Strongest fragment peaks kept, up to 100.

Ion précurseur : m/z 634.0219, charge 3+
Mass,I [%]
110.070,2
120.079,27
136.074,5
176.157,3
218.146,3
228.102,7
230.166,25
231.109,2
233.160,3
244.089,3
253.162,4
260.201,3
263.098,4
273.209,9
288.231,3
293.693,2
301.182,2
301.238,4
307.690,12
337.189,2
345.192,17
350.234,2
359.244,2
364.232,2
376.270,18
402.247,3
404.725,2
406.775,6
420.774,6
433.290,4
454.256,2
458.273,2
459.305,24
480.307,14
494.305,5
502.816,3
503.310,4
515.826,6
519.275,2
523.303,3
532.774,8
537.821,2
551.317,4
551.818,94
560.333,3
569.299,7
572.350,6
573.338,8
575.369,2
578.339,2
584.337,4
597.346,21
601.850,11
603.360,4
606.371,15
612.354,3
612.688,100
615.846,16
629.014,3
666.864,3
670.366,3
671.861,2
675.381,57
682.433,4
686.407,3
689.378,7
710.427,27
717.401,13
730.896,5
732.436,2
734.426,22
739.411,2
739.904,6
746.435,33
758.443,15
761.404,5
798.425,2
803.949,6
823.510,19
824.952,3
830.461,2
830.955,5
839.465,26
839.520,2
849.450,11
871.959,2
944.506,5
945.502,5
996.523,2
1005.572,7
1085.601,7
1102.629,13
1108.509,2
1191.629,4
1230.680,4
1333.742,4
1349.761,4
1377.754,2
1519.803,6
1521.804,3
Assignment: (+229.16)-DLRLLFDQFM(+15.99)K(+229.16)
Confidence in the match: 0.99
Could also be: none in contention
Modifications: a TMT 6/10/11-plex tag on the N-terminus, oxidation on M10 and a TMT 6/10/11-plex tag on K11; Formula: C82[13C]8H144N18[15N]2O22S; Monoisotopic mass: 1899.0694 Da; Precursor mass error: -13.4 ppm; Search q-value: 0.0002; Measured neutral mass: 1899.044 Da
Fragment annotation: F immonium at 120.079, intact tag at 230.166, b3(2+) at 307.690, b1 at 345.192, y1-NH3 at 359.244, b4(2+) at 364.232, y1 at 376.270, b5(2+) at 420.774, b2 at 458.273, y2-CH4SO at 459.305, b6(2+) at 494.305, y2 at 523.303, b7(2+) at 551.818, b3-NH3 at 597.346, y3-CH4SO at 606.371, precursor-CH4SO(3+) at 612.688, b8(2+) at 615.846, y3 at 670.366, b9(2+) at 689.378, b4-NH3 at 710.427, y4-CH4SO at 734.426, y4 at 798.425, b5-NH3 at 823.510, y5-CH4SO at 849.450, y6-CH4SO at 996.523, b7-NH3 at 1085.601, b7 at 1102.629, b8 at 1230.680, a9 at 1349.761, b9 at 1377.754

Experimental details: Sample from Mus musculus. Recorded for this sample: run type: fraction series; material: striatum; mixed conditions: vehicle + L-dopa and sitagliptin + L-dopa; fraction: fraction 07. The digestion used trypsin. Instrument: Orbitrap Exploris 240 (fragmentation by HCD).